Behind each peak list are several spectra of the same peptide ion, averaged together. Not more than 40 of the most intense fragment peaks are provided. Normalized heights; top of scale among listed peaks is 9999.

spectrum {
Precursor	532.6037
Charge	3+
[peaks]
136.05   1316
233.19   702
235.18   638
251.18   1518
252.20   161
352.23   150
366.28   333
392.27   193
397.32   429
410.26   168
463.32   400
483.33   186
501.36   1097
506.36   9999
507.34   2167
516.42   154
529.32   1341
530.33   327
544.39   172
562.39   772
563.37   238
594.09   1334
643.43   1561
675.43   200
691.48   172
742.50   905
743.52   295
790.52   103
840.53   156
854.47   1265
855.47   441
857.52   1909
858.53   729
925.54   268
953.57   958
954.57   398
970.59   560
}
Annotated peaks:
m/z 506.36: y4
m/z 643.43: y5
m/z 742.50: y6
m/z 857.52: y7
m/z 970.59: y8
m/z 392.27: b3
m/z 529.32: b4
m/z 854.47: b7
m/z 953.57: b8
m/z 251.18: a2
m/z 501.36: a4
m/z 594.09: y10-H2O^2 or b10^2
m/z 136.05: Y immonium
m/z 507.34: y4 M+1
m/z 530.33: b4 M+1
m/z 743.52: y6 M+1
m/z 855.47: b7 M+1
m/z 858.53: y7 M+1
m/z 954.57: b8 M+1
Leading candidate: YDIHPIDVHPYAR (0.99)
Modifications: none; Molecular formula: C74H106N20O20; Residues whose order the peaks leave open: Y1-I3, P10-R13

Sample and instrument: Material from Zea mays was analysed. Fragmented using HCD. Fragment masses are of low resolution, good to about 0.5 m/z.